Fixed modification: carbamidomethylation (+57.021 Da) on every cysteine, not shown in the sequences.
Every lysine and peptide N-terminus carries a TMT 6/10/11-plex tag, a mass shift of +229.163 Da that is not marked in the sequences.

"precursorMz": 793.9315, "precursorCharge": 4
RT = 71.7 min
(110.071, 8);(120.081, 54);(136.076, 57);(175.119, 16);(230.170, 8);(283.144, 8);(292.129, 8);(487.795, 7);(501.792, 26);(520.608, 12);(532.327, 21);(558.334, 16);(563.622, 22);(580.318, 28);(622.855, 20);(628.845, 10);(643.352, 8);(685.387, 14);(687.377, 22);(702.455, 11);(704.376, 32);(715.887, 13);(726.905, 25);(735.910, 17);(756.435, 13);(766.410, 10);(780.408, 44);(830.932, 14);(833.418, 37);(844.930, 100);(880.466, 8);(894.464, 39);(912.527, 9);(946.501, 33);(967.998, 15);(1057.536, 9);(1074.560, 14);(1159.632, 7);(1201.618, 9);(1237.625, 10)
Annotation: 136.076 imm. Y, 580.318 b8^2, 726.905 b11-18^2, 735.910 b11^2, 175.119 y1, 685.387 b10^2, 756.435 y7, 628.845 b9^2, 912.527 y9, 1201.618 y12, 230.170 tag ion, 643.352 y6, 1159.632 b8
Best hit: YRIPADVDPLTITSSLSSDGVLTVNGPR - 90%
Theoretical neutral mass: 3171.6978 Da
Precursor mass error: -0.3 ppm
Intensity explained: 27%
Backbone bonds with an ion: 9 of 27
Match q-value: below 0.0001
Protein's organism: Mus musculus
Neutral mass: 3171.697 Da
Order not fixed by the main ion series: Y1-D8, I12-L16, S17-D19, G20-V21, T23-P27
Apparently also in the isolation window: KDYHIEEGEEVFYQLEGDMILR/4 at m/z 793.66, with 532.327 y4, 702.455 b2, 704.376 y6, 833.418 y7, 946.501 y8, 1074.560 y9, 1237.625 y10

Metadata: Source species: Mus musculus. Recorded for this sample: strain: C57BL/6N; sex: male and female mixed in TMT set. The digest was prepared with trypsin. The fragmentation method was HCD, and the measurements were made on Orbitrap Exploris 240.